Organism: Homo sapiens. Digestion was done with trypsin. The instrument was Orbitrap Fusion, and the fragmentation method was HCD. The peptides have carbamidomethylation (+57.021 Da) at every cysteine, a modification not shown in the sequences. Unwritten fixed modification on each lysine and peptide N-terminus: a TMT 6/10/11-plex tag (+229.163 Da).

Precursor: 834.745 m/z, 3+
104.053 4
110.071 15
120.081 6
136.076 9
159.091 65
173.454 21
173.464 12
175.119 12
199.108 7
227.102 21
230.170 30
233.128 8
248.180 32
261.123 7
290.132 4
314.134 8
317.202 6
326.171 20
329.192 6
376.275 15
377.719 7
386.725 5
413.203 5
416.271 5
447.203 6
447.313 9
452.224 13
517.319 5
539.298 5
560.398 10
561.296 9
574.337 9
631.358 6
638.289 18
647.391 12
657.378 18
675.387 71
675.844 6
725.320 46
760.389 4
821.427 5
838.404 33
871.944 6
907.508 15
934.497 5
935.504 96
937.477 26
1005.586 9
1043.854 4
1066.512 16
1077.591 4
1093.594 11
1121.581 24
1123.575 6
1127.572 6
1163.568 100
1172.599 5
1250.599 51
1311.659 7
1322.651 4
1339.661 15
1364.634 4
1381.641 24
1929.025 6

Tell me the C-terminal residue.
Arginine (R).

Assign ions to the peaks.
m/z 175.119: y1
m/z 452.224: y4
m/z 638.289: y6
m/z 725.320: y7
m/z 838.404: y8
m/z 937.477: y9
m/z 1066.512: y10
m/z 1163.568: y11
m/z 1250.599: y12
m/z 1381.641: y13
m/z 317.202: b1
m/z 416.271: b2
m/z 517.319: b3
m/z 574.337: b4
m/z 675.387: b5
m/z 935.504: b7
m/z 1121.581: b8
m/z 1339.661: b10
m/z 657.378: b5-H2O
m/z 647.391: a5
m/z 907.508: a7
m/z 1093.594: a8
m/z 1311.659: a10
m/z 199.108: int TP
m/z 227.102: int PE
m/z 233.128: int PY-CO
m/z 261.123: int PY
m/z 314.134: int SPE
m/z 326.171: int PEV
m/z 413.203: int SPEV
m/z 447.203: int PYW
m/z 104.053: immonium M
m/z 136.076: immonium Y
m/z 159.091: immonium W
m/z 230.170: whole tag

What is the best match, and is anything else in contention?
SVTGTPYWMSPEVISGEGYGR (confidence 99%)

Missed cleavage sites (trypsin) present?
Count: 0.

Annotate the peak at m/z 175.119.
The signal at m/z 175.119 corresponds to y1, namely the last residue (R), charge 1+.

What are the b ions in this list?
b1, b2, b3, b4, b5, b7, b8 and b10.

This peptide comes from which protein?
Mitogen-activated protein kinase kinase kinase 2 (MAP3K2, Q9Y2U5), residues 520 to 540 (not unique: other genes encoding it, 1).